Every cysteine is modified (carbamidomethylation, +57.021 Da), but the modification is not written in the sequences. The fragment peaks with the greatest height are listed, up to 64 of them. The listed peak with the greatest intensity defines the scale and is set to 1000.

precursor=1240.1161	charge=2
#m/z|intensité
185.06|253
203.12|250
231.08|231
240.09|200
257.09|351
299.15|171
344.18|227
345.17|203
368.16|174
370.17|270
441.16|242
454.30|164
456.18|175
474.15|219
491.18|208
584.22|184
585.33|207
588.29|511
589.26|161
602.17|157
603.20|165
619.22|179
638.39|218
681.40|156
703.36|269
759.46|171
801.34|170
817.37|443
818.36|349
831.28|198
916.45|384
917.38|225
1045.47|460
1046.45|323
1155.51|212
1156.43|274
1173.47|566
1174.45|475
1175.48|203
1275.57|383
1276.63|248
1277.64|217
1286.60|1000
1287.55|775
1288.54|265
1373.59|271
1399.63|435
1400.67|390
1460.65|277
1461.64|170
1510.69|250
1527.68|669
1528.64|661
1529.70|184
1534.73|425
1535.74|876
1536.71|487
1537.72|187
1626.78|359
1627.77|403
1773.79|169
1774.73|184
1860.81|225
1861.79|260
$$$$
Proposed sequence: FSQQQSFVQILQEVNDFAGQR[Label:13C(6)15N(4)]
How sure: 99%
Bonds covered: 16 of 20 | Protein match: Cdc42-interacting protein 4 (TRIP10, Q15642) | Position in protein: 67-87
Fragment assignments: 185.06 y1; 370.17 y3; 441.16 y4; 474.15 b4-NH3; 491.18 b4; 588.29 y5; 589.26 y5 isotope; 602.17 b5-NH3; 619.22 b5; 703.36 y6; 817.37 y7; 916.45 y8; 917.38 y8 isotope; 1045.47 y9; 1046.45 y9 isotope; 1155.51 y10-H2O; 1156.43 y10-NH3; 1173.47 y10; 1174.45 y10 isotope; 1286.60 y11; 1287.55 y11 isotope; 1399.63 y12; 1400.67 y12 isotope; 1510.69 y13-NH3; 1527.68 y13; 1528.64 y13 isotope; 1626.78 y14; 1627.77 y14 isotope; 1773.79 y15; 1774.73 y15 isotope; 1860.81 y16; 1861.79 y16 isotope

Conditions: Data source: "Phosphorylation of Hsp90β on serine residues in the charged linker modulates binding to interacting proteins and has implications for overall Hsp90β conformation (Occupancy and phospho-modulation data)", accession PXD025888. Species of origin: Homo sapiens. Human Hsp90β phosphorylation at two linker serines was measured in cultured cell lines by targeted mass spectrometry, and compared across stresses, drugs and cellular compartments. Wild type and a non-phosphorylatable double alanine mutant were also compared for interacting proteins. The peptides were measured on Orbitrap Fusion. The fragment scans are low resolution (about ±0.5 m/z).